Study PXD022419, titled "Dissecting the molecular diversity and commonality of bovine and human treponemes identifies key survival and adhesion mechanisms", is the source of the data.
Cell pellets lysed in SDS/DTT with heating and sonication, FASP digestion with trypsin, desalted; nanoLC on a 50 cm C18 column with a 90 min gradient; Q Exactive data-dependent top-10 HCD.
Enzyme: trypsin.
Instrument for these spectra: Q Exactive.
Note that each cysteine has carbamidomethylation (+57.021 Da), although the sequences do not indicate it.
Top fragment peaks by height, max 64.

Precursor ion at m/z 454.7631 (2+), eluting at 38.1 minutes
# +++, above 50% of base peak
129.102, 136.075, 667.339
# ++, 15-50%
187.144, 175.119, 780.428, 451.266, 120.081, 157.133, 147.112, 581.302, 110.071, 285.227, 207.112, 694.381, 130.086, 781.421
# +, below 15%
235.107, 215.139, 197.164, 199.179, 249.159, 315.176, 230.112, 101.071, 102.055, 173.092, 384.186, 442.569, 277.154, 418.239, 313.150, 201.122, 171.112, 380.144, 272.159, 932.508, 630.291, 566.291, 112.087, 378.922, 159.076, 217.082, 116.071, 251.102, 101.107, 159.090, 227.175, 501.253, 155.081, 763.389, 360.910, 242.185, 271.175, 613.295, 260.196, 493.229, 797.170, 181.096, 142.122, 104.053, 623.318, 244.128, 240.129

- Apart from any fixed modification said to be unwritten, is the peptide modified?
  No, there is none to report.

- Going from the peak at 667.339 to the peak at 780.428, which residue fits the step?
  Gap of 113.089 observed, consistent with residue mass 113.084 for leucine or isoleucine (L/I).

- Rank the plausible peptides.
  KLTDYIR (firm, 98%)

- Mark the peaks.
  175.119 = y1, 451.266 = y3, 566.291 = y4, 667.339 = y5, 780.428 = y6, 242.185 = b2, 271.175 = y2-NH3, 763.389 = y6-NH3, 101.107 = a1, 380.144 = int(TDY), 493.229 = int(LTDY), 112.087 = imm R-NH3, 136.075 = imm Y

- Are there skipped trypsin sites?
  The missed-cleavage count is 1, with no cut after K1.

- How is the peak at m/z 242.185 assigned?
  Assignment for m/z 242.185: b2, i.e. the first 2 residues (KL), charge 1+.

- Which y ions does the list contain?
  y1, y3, y4, y5 and y6.